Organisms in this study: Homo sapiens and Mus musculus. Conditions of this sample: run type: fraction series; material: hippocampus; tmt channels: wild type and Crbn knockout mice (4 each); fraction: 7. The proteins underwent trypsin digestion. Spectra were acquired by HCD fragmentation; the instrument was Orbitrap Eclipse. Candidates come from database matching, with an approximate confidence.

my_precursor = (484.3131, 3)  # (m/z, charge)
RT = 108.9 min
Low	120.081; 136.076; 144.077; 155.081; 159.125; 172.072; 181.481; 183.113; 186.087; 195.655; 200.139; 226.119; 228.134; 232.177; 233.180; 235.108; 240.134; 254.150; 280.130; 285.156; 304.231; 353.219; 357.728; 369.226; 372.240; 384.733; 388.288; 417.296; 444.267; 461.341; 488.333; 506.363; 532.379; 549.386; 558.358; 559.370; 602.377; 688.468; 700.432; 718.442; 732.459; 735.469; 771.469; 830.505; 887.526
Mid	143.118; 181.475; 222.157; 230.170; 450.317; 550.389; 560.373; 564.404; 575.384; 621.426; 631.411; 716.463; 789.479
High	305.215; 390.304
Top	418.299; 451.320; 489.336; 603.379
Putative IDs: {"(+304.21)-IANLNGLK(+304.21)": "99%"}
Elemental formula: C53[13C]14H117N13[15N]4O17
Theoretical neutral mass: 1449.9164 Da
Observed mass: 1449.917 Da
Residues the ladder does not order: none
Identified fragments:
| m/z | ion |
|---|---|
| 144.077 | internal NG-CO |
| 172.072 | internal NG |
| 186.087 | internal AN |
| 200.139 | internal NL-CO |
| 228.134 | internal NL |
| 285.156 | internal LNG |
| 305.215 | cleaved tag |
| 390.304 | a1+ |
| 418.299 | b1+ |
| 451.320 | y1+ |
| 461.341 | a2+ |
| 489.336 | b2+ |
| 564.404 | y2+ |
| 575.384 | a3+ |
| 603.379 | b3+ |
| 621.426 | y3+ |
| 688.468 | a4+ |
| 716.463 | b4+ |
| 718.442 | y4-NH3+ |
| 735.469 | y4+ |
| 830.505 | b5+ |
| 887.526 | b6+ |